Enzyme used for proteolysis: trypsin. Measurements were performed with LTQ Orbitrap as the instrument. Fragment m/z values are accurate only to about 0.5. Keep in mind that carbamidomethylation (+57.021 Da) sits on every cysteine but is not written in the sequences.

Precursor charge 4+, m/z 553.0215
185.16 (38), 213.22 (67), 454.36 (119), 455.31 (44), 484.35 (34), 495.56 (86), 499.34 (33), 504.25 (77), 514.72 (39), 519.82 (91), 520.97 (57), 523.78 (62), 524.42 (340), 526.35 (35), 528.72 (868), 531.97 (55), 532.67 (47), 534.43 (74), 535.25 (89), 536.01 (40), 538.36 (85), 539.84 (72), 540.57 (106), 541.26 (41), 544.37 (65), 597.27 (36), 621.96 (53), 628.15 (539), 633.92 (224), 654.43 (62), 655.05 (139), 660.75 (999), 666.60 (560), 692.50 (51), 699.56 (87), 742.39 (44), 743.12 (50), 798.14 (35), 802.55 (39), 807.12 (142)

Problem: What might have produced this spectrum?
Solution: LVQHQPTQHPTSEELS[Phospho]IGK 98%

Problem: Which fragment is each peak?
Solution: 528.72 = prec-H3PO4++++ | 666.60 = y17+++ | 633.92 = y17-H3PO4+++ or b11++ | 807.12 = b14++ | 535.25 = b9++ | 699.56 = y18+++ | 495.56 = b13+++ | 538.36 = b14+++ | 213.22 = b2+ | 654.43 = y12-H3PO4++ | 742.39 = b13++ | 802.55 = y14++ | 185.16 = a2+ | 597.27 = y5+ | 484.35 = y4+ | 499.34 = y5-H3PO4+

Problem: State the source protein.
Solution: Small COPII coat GTPase SAR1A (SAR1A, O04834), residues 45 to 63; number of other genes with the same peptide: 7.

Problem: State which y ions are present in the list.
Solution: y4, y5, y14, y17 and y18.